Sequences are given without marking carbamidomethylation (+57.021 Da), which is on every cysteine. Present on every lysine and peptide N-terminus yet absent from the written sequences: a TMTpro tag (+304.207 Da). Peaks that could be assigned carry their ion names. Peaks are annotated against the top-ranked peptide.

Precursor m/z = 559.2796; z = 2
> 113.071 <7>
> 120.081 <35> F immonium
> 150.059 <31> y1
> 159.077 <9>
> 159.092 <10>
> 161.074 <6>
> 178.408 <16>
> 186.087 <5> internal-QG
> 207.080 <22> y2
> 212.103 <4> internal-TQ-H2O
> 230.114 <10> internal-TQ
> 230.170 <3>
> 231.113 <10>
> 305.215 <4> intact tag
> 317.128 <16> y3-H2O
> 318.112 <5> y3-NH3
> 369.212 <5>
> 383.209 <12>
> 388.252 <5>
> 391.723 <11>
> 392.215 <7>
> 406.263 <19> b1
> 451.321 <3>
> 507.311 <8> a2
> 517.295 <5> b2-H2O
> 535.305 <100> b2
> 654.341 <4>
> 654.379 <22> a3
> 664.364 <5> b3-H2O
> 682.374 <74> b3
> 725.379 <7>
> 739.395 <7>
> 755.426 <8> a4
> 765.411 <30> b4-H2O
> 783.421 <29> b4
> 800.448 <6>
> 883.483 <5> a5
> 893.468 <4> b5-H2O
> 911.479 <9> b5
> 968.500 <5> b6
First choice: TEFTQGM
Probability correct: 99%
Also possible: nothing close
Elemental formula: C42[13C]7H77N9[15N]2O16S
Calculated monoisotopic mass: 1116.5446 Da
Share of listed intensity explained: 78%
Backbone bonds with an ion: 6 of 6
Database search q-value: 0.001
Species: Homo sapiens
Precursor neutral mass: 1116.545 Da
Termini: one end was not made by the enzyme

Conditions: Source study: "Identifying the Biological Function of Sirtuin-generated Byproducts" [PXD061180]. organism=Homo sapiens. Recorded for this sample: strain: HCT116; material: cell lysate; extract: soluble fraction after 48-58 °C heat gradient; multiplexed treatments: water control, O-acetyl-ADP-ribose, ADP-ribose, nicotinamide, NAD, AMP (1 mM each). Proteolysis was carried out with trypsin. The peptide ions were fragmented by HCD; the mass spectrometer was Orbitrap Fusion Lumos.